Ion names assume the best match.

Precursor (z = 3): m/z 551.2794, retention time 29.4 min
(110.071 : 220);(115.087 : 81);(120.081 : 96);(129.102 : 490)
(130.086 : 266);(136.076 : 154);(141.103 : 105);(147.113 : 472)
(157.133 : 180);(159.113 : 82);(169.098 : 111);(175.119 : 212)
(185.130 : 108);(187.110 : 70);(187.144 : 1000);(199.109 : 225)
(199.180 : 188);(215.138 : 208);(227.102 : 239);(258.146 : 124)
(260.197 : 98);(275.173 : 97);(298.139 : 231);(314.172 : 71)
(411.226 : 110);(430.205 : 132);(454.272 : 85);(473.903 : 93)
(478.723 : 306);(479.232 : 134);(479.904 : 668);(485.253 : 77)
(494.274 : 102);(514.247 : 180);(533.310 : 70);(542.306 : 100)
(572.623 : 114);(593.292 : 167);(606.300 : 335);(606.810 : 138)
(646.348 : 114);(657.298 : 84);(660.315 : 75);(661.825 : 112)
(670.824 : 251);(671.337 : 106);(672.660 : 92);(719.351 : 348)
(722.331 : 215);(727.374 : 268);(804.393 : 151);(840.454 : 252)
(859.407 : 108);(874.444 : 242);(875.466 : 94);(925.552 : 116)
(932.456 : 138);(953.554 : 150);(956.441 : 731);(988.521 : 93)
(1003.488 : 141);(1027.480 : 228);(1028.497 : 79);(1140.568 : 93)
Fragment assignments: 593.292 -> y5, 722.331 -> y6 +E, 859.407 -> y7 +H, 430.205 -> y7 2+, 956.441 -> y8 +P, 478.723 -> y8 2+, 1027.480 -> y9 +A, 514.247 -> y9 2+, 1140.568 -> y10 +L, 606.300 -> y11 2+ +A, 670.824 -> y12 2+ +E, 719.351 -> y13 2+ +P, 479.904 -> y13 3+, 215.138 -> b2 +TL, 661.825 -> y12-H2O 2+, 187.144 -> a2, 298.139 -> int(PEA), 314.172 -> int(EAL), 411.226 -> int(LPEA), 110.071 -> Imm-H
ID: TLPEALAPHETERTS
P(correct): 99%
Chemical formula: C70H114N20O26
Calculated mass: 1650.8213 Da
Mass error: -3.0 ppm
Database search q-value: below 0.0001
Neutral mass: 1650.816 Da

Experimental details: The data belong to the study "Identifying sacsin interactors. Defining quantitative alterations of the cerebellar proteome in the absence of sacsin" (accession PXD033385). The study covers Homo sapiens and Mus musculus. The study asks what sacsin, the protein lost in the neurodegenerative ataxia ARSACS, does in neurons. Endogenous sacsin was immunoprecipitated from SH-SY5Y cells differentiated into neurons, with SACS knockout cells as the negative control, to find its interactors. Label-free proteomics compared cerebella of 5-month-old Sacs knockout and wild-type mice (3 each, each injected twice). Sample conditions: strain: C57BL/6; material: cerebellum; genotype: Sacs knockout; extract: whole tissue lysate (8 M urea); method: Orbitrap Exploris 480. Proteins were digested with trypsin. Precursor fragmentation: HCD.